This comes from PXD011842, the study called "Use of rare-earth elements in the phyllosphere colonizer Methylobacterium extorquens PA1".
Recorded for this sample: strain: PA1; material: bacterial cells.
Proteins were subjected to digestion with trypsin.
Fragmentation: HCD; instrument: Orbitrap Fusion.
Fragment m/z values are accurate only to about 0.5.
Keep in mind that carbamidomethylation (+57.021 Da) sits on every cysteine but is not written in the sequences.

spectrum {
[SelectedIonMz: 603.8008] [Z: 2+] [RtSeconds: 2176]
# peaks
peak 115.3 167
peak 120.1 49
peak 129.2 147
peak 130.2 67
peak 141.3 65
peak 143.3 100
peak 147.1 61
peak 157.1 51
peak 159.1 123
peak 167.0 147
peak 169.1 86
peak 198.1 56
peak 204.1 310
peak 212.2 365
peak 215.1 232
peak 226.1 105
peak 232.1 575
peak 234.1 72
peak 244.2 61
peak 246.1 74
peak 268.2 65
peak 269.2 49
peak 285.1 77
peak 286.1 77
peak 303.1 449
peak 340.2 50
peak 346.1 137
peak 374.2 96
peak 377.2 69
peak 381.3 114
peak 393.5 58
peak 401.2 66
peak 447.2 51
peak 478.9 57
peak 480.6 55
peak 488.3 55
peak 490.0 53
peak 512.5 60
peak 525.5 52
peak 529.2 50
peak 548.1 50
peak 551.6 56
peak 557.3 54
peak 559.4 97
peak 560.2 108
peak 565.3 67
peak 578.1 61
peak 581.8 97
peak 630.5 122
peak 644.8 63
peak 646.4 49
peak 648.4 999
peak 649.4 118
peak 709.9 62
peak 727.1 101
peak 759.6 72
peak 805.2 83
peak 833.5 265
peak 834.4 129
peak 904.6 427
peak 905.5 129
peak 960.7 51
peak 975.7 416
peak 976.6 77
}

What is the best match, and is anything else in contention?
ACAAGQPGLFSK
Chance of being right: 99%

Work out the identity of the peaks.
- 648.4: y6
- 232.1: b2
- 303.1: b3
- 904.6: y9
- 975.7: y10
- 204.1: a2
- 833.5: y8
- 215.1: b2-NH3
- 129.2: y1-H2O
- 905.5: y9 isotope
- 834.4: y8 isotope
- 630.5: y6-H2O
- 649.4: y6 isotope
- 381.3: y3
- 559.4: b6
- 374.2: b4
- 285.1: b3-H2O
- 976.6: y10 isotope
- 234.1: y2
- 759.6: y7-NH3
- 147.1: y1
- 488.3: y10++
- 120.1: imm F